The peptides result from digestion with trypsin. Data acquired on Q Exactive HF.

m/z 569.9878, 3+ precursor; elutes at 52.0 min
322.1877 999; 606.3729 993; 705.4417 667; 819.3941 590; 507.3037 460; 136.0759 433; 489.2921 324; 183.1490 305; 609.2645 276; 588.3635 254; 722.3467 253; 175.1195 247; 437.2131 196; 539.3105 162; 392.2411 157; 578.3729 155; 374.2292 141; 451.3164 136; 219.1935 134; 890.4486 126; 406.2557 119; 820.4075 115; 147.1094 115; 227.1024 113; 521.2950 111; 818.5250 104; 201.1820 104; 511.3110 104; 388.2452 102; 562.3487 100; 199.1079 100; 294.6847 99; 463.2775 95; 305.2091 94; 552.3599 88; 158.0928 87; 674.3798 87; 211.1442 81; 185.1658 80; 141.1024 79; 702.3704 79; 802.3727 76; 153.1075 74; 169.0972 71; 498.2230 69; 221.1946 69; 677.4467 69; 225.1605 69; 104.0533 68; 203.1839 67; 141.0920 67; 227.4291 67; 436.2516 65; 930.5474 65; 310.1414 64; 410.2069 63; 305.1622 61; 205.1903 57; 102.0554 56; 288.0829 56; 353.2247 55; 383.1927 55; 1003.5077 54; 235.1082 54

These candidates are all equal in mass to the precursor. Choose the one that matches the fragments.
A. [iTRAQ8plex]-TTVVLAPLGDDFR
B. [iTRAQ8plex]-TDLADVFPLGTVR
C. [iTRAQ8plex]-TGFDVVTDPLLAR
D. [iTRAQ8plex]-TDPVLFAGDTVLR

Option A, [iTRAQ8plex]-TTVVLAPLGDDFR. The b and y ion matches total 14 for A, 3 for B, 3 for C and 3 for D.

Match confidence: 99%
Labelled peaks: 175.12 (y(1)) | 322.19 (y(2)) | 437.21 (y(3)) | 609.26 (y(5)) | 722.35 (y(6)) | 819.39 (y(7)) | 410.21 (y(7)²⁺) | 890.45 (y(8)) | 1003.51 (y(9)) | 406.26 (b(1)) | 507.30 (b(2)) | 606.37 (b(3)) | 705.44 (b(4)) | 818.53 (b(5)) | 158.09 (y(1)-NH3) | 305.16 (y(2)-NH3) | 802.37 (y(7)-NH3) | 489.29 (b(2)-H2O) | 588.36 (b(3)-H2O) | 578.37 (a(3)) | 677.45 (a(4)) | 141.10 (internal-AP-CO) | 169.10 (internal-AP) | 183.15 (internal-PL-CO) | 211.14 (internal-PL) | 288.08 (internal-GDD) | 383.19 (internal-PLGD) | 305.21 (intact tag)